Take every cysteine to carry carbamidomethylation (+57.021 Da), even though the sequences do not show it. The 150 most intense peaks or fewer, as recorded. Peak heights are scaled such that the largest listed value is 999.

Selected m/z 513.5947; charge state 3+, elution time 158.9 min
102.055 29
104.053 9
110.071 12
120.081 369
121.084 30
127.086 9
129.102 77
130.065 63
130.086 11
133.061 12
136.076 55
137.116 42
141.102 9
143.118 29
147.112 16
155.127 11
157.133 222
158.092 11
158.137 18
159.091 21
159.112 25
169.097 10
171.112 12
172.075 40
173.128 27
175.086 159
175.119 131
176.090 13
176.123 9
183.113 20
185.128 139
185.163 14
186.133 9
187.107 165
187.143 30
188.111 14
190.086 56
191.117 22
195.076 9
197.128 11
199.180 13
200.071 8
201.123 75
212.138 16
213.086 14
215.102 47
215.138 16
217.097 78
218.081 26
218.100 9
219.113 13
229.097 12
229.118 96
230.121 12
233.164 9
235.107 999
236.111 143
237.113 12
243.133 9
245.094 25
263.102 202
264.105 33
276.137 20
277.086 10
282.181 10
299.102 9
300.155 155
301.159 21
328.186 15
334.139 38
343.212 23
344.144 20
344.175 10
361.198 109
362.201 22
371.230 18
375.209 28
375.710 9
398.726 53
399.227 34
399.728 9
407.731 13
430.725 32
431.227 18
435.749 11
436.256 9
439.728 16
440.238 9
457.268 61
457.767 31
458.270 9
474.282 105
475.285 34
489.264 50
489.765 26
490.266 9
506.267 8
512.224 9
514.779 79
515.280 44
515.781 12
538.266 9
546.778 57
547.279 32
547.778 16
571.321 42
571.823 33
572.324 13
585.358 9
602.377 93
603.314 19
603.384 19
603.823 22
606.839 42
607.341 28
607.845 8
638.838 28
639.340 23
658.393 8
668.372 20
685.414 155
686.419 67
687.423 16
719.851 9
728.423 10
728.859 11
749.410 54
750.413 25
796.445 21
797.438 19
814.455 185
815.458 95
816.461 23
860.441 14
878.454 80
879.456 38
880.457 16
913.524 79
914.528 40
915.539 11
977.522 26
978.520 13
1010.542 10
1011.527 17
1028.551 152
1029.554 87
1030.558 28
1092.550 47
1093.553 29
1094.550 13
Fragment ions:
- y(1) +R, 175.119
- y(2) +W, 361.198
- y(3) +L, 474.282
- y(4) +K, 602.377
- y(5) +M[+15.9949], 749.410
- y(5)++, 375.209
- y(6) +E, 878.454
- y(6)++, 439.728
- y(7) +V, 977.522
- y(7)++, 489.264
- y(8) +D, 1092.550
- y(8)++, 546.778
- y(9)++ +L, 603.314
- y(10)++ +A, 638.838
- b(2) +DF, 263.102
- b(3) +A, 334.139
- y(1)-NH3, 158.092
- y(5)-CH4SO, 685.414
- y(5)-CH4SO++, 343.212
- y(6)-CH4SO, 814.455
- y(6)-H2O, 860.441
- y(6)-CH4SO++, 407.731
- y(6)-H2O++, 430.725
- y(7)-CH4SO, 913.524
- y(7)-CH4SO++, 457.268
- y(8)-CH4SO, 1028.551
- y(8)-CH4SO++, 514.779
- y(8)-NH3++, 538.266
- y(9)-CH4SO++, 571.321
- y(10)-CH4SO++, 606.839
- b(2)-H2O, 245.094
- a(2), 235.107
- internal-AL-CO, 157.133
- internal-AL, 185.128
- internal-DV-CO, 187.107
- internal-FA-CO, 191.117
- internal-LD-CO, 201.123
- internal-DV, 215.102
- internal-FA, 219.113
- internal-LD, 229.118
- internal-M[+15.9949]K, 276.137
- internal-EM[+15.9949], 277.086
- internal-ALD, 300.155
- internal-LDV, 328.186
- internal-DVE, 344.144
- imm(E), 102.055
- imm(M), 104.053
- imm(F), 120.081
- imm(W), 159.091
- imm(F) isotope, 121.084
- internal-AL-CO isotope, 158.137
- y(1) isotope, 176.123
- internal-AL isotope, 186.133
- internal-DV-CO isotope, 188.111
- internal-LD isotope, 230.121
- a(2) isotope, 236.111
- a(2) 2nd isotope, 237.113
- b(2) isotope, 264.105
- internal-ALD isotope, 301.159
- y(2) isotope, 362.201
- y(5)++ isotope, 375.710
- y(6)-H2O++ isotope, 431.227
- y(7)-CH4SO++ isotope, 457.767
- y(7)-CH4SO++ 2nd isotope, 458.270
- y(3) isotope, 475.285
- y(7)++ isotope, 489.765
- y(7)++ 2nd isotope, 490.266
- y(8)-CH4SO++ isotope, 515.280
- y(8)-CH4SO++ 2nd isotope, 515.781
- y(8)++ isotope, 547.279
- y(8)++ 2nd isotope, 547.778
- y(9)-CH4SO++ isotope, 571.823
- y(9)-CH4SO++ 2nd isotope, 572.324
- y(4) isotope, 603.384
- y(10)-CH4SO++ isotope, 607.341
- y(10)-CH4SO++ 2nd isotope, 607.845
- y(10)++ isotope, 639.340
- y(5)-CH4SO isotope, 686.419
- y(5)-CH4SO 2nd isotope, 687.423
- y(5) isotope, 750.413
- y(6)-CH4SO isotope, 815.458
- y(6)-CH4SO 2nd isotope, 816.461
- y(6) isotope, 879.456
- y(6) 2nd isotope, 880.457
- y(7)-CH4SO isotope, 914.528
- y(7)-CH4SO 2nd isotope, 915.539
- y(7) isotope, 978.520
- y(8)-CH4SO isotope, 1029.554
- y(8)-CH4SO 2nd isotope, 1030.558
- y(8) isotope, 1093.553
- y(8) 2nd isotope, 1094.550
Peptide: DFALDVEM[+15.9949]KLWR (99%)
Mods: oxidation on M8
Elemental formula: C70H107N17O20S
Calculated mass: 1537.7599 Da
Mass error: +1.5 ppm
Share of listed intensity explained: 81%
Backbone bonds with an ion: 10 of 11
Source protein: Fibulin-2 (FBLN2, P98095)
Protein positions: 1153-1164
Protein's organism: Homo sapiens

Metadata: Source species: Homo sapiens. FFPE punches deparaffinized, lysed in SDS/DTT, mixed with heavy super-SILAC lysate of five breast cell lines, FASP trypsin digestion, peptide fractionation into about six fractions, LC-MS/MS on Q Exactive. Sample conditions: material: breast tumour tissue (FFPE) spiked with super-SILAC mix. Proteins were proteolysed with trypsin. Fragmented by HCD.